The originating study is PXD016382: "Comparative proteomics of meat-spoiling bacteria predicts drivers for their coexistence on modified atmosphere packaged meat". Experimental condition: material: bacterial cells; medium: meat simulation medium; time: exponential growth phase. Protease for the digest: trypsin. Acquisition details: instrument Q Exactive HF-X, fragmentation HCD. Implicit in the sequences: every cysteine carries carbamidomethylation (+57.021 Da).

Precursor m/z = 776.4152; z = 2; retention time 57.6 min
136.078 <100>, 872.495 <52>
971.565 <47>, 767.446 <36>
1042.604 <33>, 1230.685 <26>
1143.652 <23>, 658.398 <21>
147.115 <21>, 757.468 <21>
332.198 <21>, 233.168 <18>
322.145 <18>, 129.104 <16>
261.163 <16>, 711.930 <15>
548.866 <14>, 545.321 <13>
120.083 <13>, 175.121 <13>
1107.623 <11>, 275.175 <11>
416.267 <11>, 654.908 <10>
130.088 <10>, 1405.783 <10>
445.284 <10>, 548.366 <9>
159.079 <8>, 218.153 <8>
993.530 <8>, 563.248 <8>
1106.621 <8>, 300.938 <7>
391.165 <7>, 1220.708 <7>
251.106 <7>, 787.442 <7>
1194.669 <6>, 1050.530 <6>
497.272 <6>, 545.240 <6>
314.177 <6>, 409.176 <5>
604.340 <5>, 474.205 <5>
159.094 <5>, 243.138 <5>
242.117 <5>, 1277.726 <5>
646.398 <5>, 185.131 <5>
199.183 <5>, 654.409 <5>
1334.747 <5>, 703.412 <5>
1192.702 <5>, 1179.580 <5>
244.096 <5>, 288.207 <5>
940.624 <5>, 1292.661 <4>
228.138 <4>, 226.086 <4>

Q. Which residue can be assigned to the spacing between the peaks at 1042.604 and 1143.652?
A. For a gap of 101.048, the match is threonine (T), with residue mass 101.048.

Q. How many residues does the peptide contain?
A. A total of 14 residues.

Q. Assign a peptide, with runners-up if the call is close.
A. TGYSTAVDVLEQLR
Match probability: 99%

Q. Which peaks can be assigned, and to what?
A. immonium Y = 136.08, b2 = 159.08, y1 = 175.12, internal-LE = 243.14, internal-YS = 251.11, y2 = 288.21, internal-VDV = 314.18, b3 = 322.15, b4-H2O = 391.17, b4 = 409.18, y3 = 416.27, b6-H2O = 563.25, y5 = 658.40, y6 = 757.47, y7 = 872.50, y8 = 971.57, y9 = 1042.60, y10 = 1143.65, y11 = 1230.69

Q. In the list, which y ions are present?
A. y1, y2, y3, y5, y6, y7, y8, y9, y10 and y11.

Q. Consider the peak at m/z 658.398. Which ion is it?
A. The peak at m/z 658.398 is assigned to y5, which represents the last 5 residues (LEQLR), charge 1+.